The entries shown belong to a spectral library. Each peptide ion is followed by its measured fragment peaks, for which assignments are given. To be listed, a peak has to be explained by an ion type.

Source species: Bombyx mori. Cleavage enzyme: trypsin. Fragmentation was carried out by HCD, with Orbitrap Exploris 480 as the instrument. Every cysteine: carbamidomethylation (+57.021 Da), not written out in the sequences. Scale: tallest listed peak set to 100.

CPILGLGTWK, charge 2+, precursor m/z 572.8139
129.103 30 y1-H2O
130.087 22 y1-NH3
133.043 49 a1
147.113 34 y1
159.092 50 imm(W)
171.113 5 int LG
183.150 51 int PI-CO
211.145 30 int PI
230.096 20 a2
240.080 8 b2-H2O
258.090 18 b2
260.141 5 int TW-CO
288.135 5 int TW
324.230 6 int PIL
333.193 51 y2
353.164 9 b3-H2O
371.175 100 b3
434.240 15 y3
456.262 6 a4
473.250 8 y4-H2O
484.260 10 b4
491.261 26 y4
492.800 11 y9++
541.287 6 b5
563.809 12 p-H2O++
604.348 10 y5
661.368 83 y6
756.449 9 y7-H2O
774.452 84 y7
794.428 8 b8-H2O
887.543 37 y8
984.588 10 y9
Confidence: near certain, 99%